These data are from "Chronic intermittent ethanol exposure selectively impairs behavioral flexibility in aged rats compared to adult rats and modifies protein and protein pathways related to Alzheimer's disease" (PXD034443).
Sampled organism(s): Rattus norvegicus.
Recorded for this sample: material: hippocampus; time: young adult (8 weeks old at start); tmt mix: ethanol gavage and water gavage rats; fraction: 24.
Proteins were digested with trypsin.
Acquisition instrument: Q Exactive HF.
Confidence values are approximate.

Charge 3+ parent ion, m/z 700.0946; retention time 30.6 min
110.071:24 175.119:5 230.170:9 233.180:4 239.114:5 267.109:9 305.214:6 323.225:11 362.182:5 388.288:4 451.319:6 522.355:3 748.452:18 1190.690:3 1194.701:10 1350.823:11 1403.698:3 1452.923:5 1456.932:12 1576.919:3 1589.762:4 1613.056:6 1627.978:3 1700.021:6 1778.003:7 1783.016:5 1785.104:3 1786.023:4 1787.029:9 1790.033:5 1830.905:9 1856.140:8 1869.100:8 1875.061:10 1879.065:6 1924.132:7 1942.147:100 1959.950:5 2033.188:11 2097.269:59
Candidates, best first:
1. LEAGDK[+304.2071]K[+304.2071]PEAK[+304.2071], 80%
Observed mass: 2097.262 Da
What each peak is: 748.452 is y4; 1350.823 is b7; 1856.140 is y9; 1613.056 is y6; 305.214 is tag ion; 451.319 is y1; 1785.104 is y8; 1576.919 is b9; 522.355 is y2